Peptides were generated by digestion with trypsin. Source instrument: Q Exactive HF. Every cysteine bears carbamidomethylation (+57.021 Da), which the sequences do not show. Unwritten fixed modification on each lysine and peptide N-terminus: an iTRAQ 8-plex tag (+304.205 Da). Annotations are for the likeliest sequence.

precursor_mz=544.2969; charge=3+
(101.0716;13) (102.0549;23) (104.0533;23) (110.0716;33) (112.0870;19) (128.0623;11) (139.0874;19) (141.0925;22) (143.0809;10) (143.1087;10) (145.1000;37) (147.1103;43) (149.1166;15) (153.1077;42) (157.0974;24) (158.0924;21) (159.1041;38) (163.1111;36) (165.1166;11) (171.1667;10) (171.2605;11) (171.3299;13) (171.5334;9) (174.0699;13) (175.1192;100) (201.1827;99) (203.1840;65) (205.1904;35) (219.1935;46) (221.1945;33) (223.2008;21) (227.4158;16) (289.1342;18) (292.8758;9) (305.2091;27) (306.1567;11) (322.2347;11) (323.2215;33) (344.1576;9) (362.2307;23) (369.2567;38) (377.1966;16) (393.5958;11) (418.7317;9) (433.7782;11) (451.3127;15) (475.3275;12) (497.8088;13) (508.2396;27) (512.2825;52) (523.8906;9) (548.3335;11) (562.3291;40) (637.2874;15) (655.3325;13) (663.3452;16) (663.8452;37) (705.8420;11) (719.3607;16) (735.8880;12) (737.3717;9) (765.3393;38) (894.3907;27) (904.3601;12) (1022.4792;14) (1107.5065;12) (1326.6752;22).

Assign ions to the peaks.
175.1192 = y1 +R | 306.1567 = y2 +M | 377.1966 = y3 +A | 508.2396 = y4 +M | 637.2874 = y5 +E | 765.3393 = y6 +Q | 894.3907 = y7 +E | 369.2567 = b1²⁺ +K | 433.7782 = b2²⁺ +E | 497.8088 = b3²⁺ +Q | 562.3291 = b4²⁺ +E | 158.0924 = y1-NH3 | 289.1342 = y2-NH3 | 101.0716 = imm. Q | 102.0549 = imm. E | 104.0533 = imm. M | 112.0870 = imm. R-NH3

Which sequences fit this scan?
KEQEMAMR
P(correct): 0.99

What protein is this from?
Integrator complex subunit 11 (A0A8C2RMK8), residues 595 to 602; the same sequence is also encoded elsewhere (other genes: 1).

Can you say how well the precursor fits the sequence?
The m/z calculates to 544.3003, so the error is -6.3 ppm.

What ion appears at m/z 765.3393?
m/z 765.3393 is assigned as y6, that is, the last 6 residues (QEMAMR), charge 1+.